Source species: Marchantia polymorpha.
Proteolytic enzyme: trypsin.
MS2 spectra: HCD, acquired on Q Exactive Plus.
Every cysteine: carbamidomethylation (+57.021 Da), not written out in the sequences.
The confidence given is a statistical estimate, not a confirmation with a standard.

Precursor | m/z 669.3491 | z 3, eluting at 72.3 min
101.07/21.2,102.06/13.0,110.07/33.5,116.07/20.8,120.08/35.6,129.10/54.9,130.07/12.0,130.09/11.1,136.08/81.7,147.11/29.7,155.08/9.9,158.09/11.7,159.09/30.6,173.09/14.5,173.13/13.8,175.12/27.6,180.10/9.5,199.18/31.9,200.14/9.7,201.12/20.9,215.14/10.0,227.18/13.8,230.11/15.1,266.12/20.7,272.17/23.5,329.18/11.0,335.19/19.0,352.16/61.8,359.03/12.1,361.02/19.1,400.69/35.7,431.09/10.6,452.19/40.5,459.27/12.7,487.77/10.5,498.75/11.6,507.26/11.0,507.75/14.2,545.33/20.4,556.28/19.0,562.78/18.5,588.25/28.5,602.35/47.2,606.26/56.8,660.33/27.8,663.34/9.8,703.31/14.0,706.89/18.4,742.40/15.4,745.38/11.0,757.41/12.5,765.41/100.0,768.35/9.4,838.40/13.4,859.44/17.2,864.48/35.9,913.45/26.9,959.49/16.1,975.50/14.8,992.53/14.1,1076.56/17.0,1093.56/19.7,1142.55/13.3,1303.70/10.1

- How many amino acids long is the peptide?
  The peptide is 19 residues long.

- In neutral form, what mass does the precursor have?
  A neutral mass of 2005.025 Da follows from (m/z − 1.00728) × 3.

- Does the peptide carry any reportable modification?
  No.

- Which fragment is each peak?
  147.11 -> y1+ | 335.19 -> y3+ | 545.33 -> y5+ | 602.35 -> y6+ | 765.41 -> y7+ | 864.48 -> y8+ | 992.53 -> y9+ | 1303.70 -> y12+ | 266.12 -> b2+ | 452.19 -> b4+ | 606.26 -> b6+ | 703.31 -> b7+ | 352.16 -> b7++ | 400.69 -> b8++ | 913.45 -> b9+ | 507.75 -> b10++ | 1142.55 -> b11+ | 129.10 -> y1-H2O+ | 130.09 -> y1-NH3+ | 116.07 -> y2-NH3++ | 487.77 -> y9-H2O++ | 1076.56 -> y10-NH3+ | 588.25 -> b6-H2O+ | 498.75 -> b10-H2O++ | 562.78 -> b11-H2O++ | 663.34 -> prec-H2O+++ | 155.08 -> PG internal | 173.13 -> LS-CO internal | 201.12 -> LS internal | 215.14 -> LT internal | 230.11 -> TQ internal | 329.18 -> TQV internal | 101.07 -> imm(Q) | 102.06 -> imm(E) | 110.07 -> imm(H) | 136.08 -> imm(Y)

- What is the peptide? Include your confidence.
  HQGEPGPPLTQVYGPLSTK [0.99]